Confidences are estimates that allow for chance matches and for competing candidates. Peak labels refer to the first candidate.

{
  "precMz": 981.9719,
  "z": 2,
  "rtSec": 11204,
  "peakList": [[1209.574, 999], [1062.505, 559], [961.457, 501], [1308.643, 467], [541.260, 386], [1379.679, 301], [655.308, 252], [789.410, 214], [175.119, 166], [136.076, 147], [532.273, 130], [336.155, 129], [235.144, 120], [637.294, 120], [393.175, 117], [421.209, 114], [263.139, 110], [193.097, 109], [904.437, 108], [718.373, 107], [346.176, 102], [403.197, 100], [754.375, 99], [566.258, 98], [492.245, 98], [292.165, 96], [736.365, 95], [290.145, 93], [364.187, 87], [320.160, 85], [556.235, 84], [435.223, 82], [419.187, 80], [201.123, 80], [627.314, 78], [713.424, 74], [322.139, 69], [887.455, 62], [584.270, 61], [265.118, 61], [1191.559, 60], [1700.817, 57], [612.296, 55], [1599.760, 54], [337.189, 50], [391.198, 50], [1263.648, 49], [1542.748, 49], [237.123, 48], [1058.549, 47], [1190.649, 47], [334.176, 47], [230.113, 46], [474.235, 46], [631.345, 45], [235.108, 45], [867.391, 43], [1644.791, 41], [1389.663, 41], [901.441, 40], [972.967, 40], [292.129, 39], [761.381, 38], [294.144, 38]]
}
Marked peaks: no assignments
Proposed peptide: no reliable match

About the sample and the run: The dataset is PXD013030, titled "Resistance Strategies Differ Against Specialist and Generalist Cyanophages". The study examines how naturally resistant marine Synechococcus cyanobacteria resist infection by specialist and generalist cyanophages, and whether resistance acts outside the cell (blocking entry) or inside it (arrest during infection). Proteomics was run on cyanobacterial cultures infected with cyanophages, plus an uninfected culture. Sample conditions: organism: Synechococcus; treatment: cyanophage infection. The peptides come from proteins digested with trypsin. The peptide ions were fragmented by HCD; the mass spectrometer was Q Exactive.